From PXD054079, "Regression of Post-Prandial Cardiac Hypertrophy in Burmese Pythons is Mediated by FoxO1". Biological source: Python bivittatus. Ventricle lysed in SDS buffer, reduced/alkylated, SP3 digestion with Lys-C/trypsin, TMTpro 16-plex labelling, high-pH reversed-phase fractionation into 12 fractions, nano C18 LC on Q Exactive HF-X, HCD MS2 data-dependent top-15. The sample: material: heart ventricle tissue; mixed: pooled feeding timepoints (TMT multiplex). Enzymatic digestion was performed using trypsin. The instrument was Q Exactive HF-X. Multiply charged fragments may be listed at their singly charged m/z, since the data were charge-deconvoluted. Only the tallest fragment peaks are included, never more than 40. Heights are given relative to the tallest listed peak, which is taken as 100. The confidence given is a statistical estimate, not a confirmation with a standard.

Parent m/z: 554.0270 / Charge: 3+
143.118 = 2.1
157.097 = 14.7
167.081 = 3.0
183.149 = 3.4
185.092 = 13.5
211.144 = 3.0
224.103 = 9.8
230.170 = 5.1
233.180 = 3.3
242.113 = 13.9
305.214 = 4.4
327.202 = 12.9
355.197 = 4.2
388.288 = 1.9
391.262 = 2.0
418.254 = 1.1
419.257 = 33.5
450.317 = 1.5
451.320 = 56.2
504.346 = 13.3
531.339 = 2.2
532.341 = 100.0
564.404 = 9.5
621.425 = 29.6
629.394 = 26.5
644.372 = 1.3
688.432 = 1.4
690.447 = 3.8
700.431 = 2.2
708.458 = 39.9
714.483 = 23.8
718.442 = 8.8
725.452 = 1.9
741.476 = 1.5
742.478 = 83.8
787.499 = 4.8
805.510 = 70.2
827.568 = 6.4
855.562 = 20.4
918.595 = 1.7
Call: [TMTpro]-NLPIIPSGIK[TMTpro]
Probability correct: 0.99
Modifications: a TMTpro tag on the N-terminus and a TMTpro tag on K10 | Chemical formula: C65[13C]14H136N14[15N]4O19 | Mass error: +0.7 ppm | Intensity explained: 93% | Bonds covered: 9 of 9 | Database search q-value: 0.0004 | Protein match: Lumican (LUM, A0A9F2WFY0) | Location: 65-74 | Taxon: Python bivittatus | Precursor neutral mass: 1659.059 Da | Residues the ladder does not order: none
Fragment ions: 532.341: b2, 742.478: b4, 805.510: y5, 451.320: y1, 708.458: y4, 419.257: b1, 621.425: y3, 629.394: b3, 714.483: a4, 855.562: b5, 157.097: internal-PS-CO, 242.113: internal-PSG, 185.092: internal-PS, 504.346: a2, 224.103: internal-PSG-H2O, 564.404: y2, 827.568: a5, 787.499: y5-H2O, 305.214: intact tag, 355.197: internal-IPSG, 690.447: y4-H2O, 183.149: internal-LP-CO, 167.081: internal-PS-H2O, 211.144: internal-LP, 391.262: a1, 725.452: b4-NH3, 918.595: y6